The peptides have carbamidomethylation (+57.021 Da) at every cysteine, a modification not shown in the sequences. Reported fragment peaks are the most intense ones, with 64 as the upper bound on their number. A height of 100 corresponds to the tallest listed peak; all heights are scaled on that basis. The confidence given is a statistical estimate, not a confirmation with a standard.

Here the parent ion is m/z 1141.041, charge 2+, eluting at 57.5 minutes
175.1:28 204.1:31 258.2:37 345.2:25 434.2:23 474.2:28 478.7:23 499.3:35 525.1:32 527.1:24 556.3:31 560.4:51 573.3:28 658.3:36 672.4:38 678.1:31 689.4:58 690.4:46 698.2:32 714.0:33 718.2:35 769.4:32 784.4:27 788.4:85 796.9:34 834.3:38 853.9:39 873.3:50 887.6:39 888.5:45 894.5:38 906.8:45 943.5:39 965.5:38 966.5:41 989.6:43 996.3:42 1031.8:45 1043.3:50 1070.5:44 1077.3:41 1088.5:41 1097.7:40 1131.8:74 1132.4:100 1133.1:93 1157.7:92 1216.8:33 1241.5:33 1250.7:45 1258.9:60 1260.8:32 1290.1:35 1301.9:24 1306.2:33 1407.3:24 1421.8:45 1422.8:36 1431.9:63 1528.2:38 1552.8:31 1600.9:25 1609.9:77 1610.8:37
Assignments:
m/z 175.1: y1
m/z 345.2: y3
m/z 560.4: y5
m/z 689.4: y6
m/z 788.4: y7
m/z 887.6: y8
m/z 1421.8: y12
m/z 1552.8: y13
m/z 1609.9: y14
m/z 573.3: b5
m/z 672.4: b6
m/z 556.3: b5-NH3
m/z 1132.4: prec-H2O^2
m/z 1422.8: y12+i
m/z 1610.8: y14+i
Leading candidate: VSEQEVGMYQNEVVESQGIR (99%)
Modified residues: none; Share of listed intensity explained: 27%; Backbone bonds with an ion: 10 of 19; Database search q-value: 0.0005; Precursor neutral mass: 2280.067 Da

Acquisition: This sample is of Arabidopsis thaliana origin. Conditions of this sample: material: seedlings; time: 10 days old. Protease used: trypsin. Recorded on Orbitrap Fusion. Fragments were measured at unit resolution, so match them within 0.5 m/z.